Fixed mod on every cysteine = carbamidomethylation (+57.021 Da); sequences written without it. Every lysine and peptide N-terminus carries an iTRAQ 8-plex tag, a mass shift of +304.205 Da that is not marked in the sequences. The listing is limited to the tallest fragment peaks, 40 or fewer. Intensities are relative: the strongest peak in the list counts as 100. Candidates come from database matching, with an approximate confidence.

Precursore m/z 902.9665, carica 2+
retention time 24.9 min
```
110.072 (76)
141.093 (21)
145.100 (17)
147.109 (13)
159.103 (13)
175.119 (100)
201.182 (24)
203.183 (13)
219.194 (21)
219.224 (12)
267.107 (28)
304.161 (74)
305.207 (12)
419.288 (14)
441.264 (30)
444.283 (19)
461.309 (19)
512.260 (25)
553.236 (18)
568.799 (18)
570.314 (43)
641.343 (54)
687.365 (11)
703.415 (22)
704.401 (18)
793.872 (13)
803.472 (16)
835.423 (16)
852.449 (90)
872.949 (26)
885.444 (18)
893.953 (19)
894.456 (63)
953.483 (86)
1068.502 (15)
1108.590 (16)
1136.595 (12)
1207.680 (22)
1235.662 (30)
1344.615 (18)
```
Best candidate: RFEDGNLVHEER (very high, 99%)
Calculated monoisotopic mass: 1803.9171 Da
Mass error: +0.8 ppm
Intensity explained: 60%
Cleavages seen: 8 of 11
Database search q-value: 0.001
Protein match: EGF-like domain-containing protein (C7M84_016832, A0A3R7QEV9)
Protein positions: 77-88
Stretches of unproven order: F2-E3, G5-N6, H9-E10
Ions assigned:
- 110.072: H immonium
- 175.119: y(1)
- 267.107: internal HE
- 304.161: y(2)
- 461.309: b(1)
- 512.260: b(6)²⁺
- 553.236: y(4)-NH3
- 568.799: b(7)²⁺
- 835.423: b(4)-NH3
- 852.449: b(4)
- 893.953: precursor-H2O²⁺
- 894.456: precursor-NH3²⁺
- 953.483: y(8)
- 1068.502: y(9)
- 1136.595: b(7)
- 1235.662: b(8)
- 1344.615: y(11)

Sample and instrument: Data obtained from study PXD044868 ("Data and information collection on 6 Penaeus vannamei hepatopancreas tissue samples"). Sampled organism(s): Penaeus vannamei. Proteins were proteolysed with trypsin. Mass spectrometer used: Q Exactive HF.